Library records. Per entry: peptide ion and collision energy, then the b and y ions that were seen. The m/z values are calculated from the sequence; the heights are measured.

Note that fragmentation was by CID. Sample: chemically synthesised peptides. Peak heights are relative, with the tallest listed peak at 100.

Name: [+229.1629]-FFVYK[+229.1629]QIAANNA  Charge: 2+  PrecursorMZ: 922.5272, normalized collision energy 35
377.239 8 b1
460.215 2 y5
524.307 11 b2
623.375 15 b3
636.381 42 b6²⁺
692.923 54 b7²⁺
701.358 1 y7
728.442 75 b8²⁺
734.411 2 y11²⁺
763.960 55 b9²⁺
786.439 8 b4
820.982 58 b10²⁺
878.003 100 b11²⁺
1058.616 8 y8
1143.697 10 b5
1221.679 11 y9
1271.755 9 b6
1320.747 6 y10
1384.839 9 b7
1455.876 5 b8
1467.816 7 y11
1526.914 4 b9

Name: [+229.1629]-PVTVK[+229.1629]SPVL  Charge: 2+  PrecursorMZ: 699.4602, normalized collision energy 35
328.223 2 y3
415.255 1 y4
426.291 13 b2
492.336 32 b5²⁺
527.339 14 b3
535.852 49 b6²⁺
584.379 4 b7²⁺
626.407 10 b4
633.913 100 b8²⁺
772.513 16 y5
871.581 11 y6
972.629 23 y7
983.665 4 b5
1070.697 5 b6
1071.698 7 y8

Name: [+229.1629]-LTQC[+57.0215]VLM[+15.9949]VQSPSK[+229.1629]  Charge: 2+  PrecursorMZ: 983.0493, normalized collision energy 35
343.254 14 b1
376.276 21 y1
444.302 11 b2
463.308 5 y2
560.361 100 y3
572.361 17 b3
617.357 3 y9²⁺
647.393 83 y4
732.391 25 b4
775.451 55 y5
831.460 43 b5
874.520 46 y6
944.544 53 b6
1021.555 22 y7
1091.579 30 b7
1134.639 26 y8
1190.647 42 b8
1233.707 11 y9
1318.706 38 b9
1393.738 15 y10
1405.738 44 b10
1521.797 7 y11
1589.823 6 b12
1622.844 16 y12

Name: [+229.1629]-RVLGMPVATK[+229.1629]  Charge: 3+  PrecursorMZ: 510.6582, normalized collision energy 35
193.639 1 b1²⁺
243.174 1 b2²⁺
299.716 2 b3²⁺
324.218 1 y4²⁺
328.226 9 b4²⁺
372.744 19 y5²⁺
376.276 24 y1
393.747 28 b5²⁺
442.273 65 b6²⁺
477.323 55 y2
491.807 81 b7²⁺
527.326 30 b8²⁺
548.361 100 y3
577.849 9 b9²⁺
598.424 2 b3
647.429 19 y4
655.445 5 b4
744.482 24 y5
786.486 34 b5
982.607 4 b7
1045.628 1 y8
1053.644 3 b8

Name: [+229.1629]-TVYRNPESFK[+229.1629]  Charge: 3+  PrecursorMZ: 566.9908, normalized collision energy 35
188.642 2 y1²⁺
331.218 11 b1
375.229 75 b4²⁺
376.276 39 y1
418.739 27 y5²⁺
430.286 20 b2
432.250 58 b5²⁺
475.761 1 y6²⁺
480.777 4 b6²⁺
523.344 33 y2
545.298 66 b7²⁺
553.811 6 y7²⁺
588.814 10 b8²⁺
593.350 21 b3
610.376 100 y3
635.343 16 y8²⁺
662.348 5 b9²⁺
684.877 33 y9²⁺
739.419 13 y4
749.451 11 b4
836.472 63 y5
863.494 4 b5
950.514 15 y6
1089.589 3 b7
1323.689 1 b9

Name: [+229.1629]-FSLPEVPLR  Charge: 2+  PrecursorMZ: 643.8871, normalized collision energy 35
377.239 13 b1
385.256 9 y3
464.271 24 b2
484.324 99 y4
577.355 44 b3
613.367 3 y5
674.407 3 b4
710.420 48 y6
803.450 100 b5
823.504 11 y7
902.518 41 b6
910.536 34 y8
999.571 2 b7
1112.655 11 b8

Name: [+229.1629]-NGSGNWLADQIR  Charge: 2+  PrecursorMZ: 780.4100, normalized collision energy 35
288.203 1 y2
344.213 11 b1
401.235 6 b2
416.262 75 y3
488.267 7 b3
531.289 9 y4
545.288 5 b4
602.326 14 y5
659.331 22 b5
715.410 13 y6
845.410 28 b6
901.489 12 y7
958.494 30 b7
1015.532 4 y8
1029.531 19 b8
1072.553 12 y9
1144.558 100 b9
1159.585 6 y10
1216.607 18 y11
1272.617 12 b10
1385.701 13 b11

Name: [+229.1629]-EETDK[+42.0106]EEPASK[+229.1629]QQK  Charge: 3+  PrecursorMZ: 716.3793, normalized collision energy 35
275.171 2 y2
359.213 7 b1
380.748 4 y4²⁺
403.230 1 y3
424.264 13 y5²⁺
437.721 6 b5²⁺
459.782 4 y6²⁺
488.255 10 b2
502.243 5 b6²⁺
508.309 100 y7²⁺
566.764 5 b7²⁺
572.830 20 y8²⁺
589.303 11 b3
615.290 5 b8²⁺
637.351 11 y9²⁺
650.809 18 b9²⁺
694.325 85 b10²⁺
704.330 62 b4
722.404 12 y10²⁺
760.488 11 y4
830.441 18 y12²⁺
847.520 23 y5
872.954 19 b11²⁺
874.436 30 b5
894.962 12 y13²⁺
918.557 11 y6
936.983 32 b12²⁺
1001.012 18 b13²⁺
1003.478 36 b6
1015.610 41 y7
1132.521 56 b7
1144.652 4 y8
1273.695 4 y9
1300.611 2 b9
1387.643 1 b10

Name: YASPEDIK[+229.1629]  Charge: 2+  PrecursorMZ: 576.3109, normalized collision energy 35
235.108 6 b2
322.140 9 b3
367.218 1 y4²⁺
376.276 72 y1
415.745 100 y5²⁺
419.193 1 b4
459.261 96 y6²⁺
489.360 12 y2
494.779 1 y7²⁺
548.235 12 b5
604.387 13 y3
663.262 5 b6
733.429 5 y4
776.346 27 b7
830.482 26 y5
917.514 9 y6

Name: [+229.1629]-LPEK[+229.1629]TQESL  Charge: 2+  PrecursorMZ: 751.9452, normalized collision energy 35
343.254 36 b1
463.807 6 b4²⁺
514.331 5 b5²⁺
569.350 12 b3
577.283 1 y5
578.361 17 b6²⁺
580.822 14 y8²⁺
642.882 64 b7²⁺
686.398 33 b8²⁺
926.608 1 b4
934.541 13 y6
1027.655 1 b5
1063.583 1 y7
1160.636 100 y8

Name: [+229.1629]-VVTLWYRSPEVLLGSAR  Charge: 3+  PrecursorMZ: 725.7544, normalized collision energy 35
246.156 1 y2
329.239 22 b1
333.188 3 y3
390.210 13 y4
428.307 18 b2
471.274 1 y9²⁺
503.294 15 y5
514.790 3 y10²⁺
529.355 21 b3
574.345 47 b7²⁺
592.841 6 y11²⁺
616.378 41 y6
617.861 34 b8²⁺
642.439 47 b4
666.387 13 b9²⁺
674.373 13 y12²⁺
715.446 40 y7
730.909 40 b10²⁺
767.412 16 y13²⁺
780.443 62 b11²⁺
823.954 16 y14²⁺
828.518 46 b5
836.985 93 b12²⁺
844.489 10 y8
874.478 37 y15²⁺
893.527 38 b13²⁺
922.038 43 b14²⁺
924.012 100 y16²⁺
941.541 74 y9
965.554 34 b15²⁺
991.581 26 b6
1001.072 25 b16²⁺
1028.573 60 y10
1147.682 1 b7
1331.767 3 b9
1460.810 1 b10

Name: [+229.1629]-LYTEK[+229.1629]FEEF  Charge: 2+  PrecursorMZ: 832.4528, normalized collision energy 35
343.254 18 b1
506.318 9 b2
547.337 16 b5²⁺
579.798 1 y7²⁺
607.365 6 b3
620.871 20 b6²⁺
685.392 71 b7²⁺
736.408 18 b4
749.913 100 b8²⁺
928.498 19 y5
1057.540 9 y6
1093.666 2 b5
1158.588 20 y7
1240.734 2 b6
1321.651 33 y8
1369.777 1 b7

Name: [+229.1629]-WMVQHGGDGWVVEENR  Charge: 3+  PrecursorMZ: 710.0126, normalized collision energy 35
289.162 18 y2
323.661 2 y5²⁺
416.250 7 b1
418.204 12 y3
456.242 33 b5²⁺
484.752 36 b6²⁺
513.263 17 b7²⁺
547.247 47 y4
570.777 67 b8²⁺
599.287 59 b9²⁺
609.281 2 y11²⁺
646.358 96 b3
677.810 100 y12²⁺
692.327 46 b10²⁺
741.861 68 b11²⁺
745.384 68 y6
774.417 100 b4
791.395 29 b12²⁺
855.917 26 b13²⁺
856.894 7 y15²⁺
911.476 19 b5
920.438 34 b14²⁺
931.463 17 y7
968.497 3 b6
977.459 4 b15²⁺
988.485 58 y8
1103.512 11 y9
1140.546 2 b8
1160.533 21 y10
1217.555 45 y11
1354.613 5 y12

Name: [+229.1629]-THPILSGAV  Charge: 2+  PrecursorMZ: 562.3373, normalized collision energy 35
333.177 3 y4
339.710 12 b4²⁺
396.252 25 b5²⁺
439.768 13 b6²⁺
446.261 7 y5
468.277 44 b2
503.798 100 b8²⁺
656.398 10 y7
678.414 18 b4
791.498 13 b5
878.530 1 b6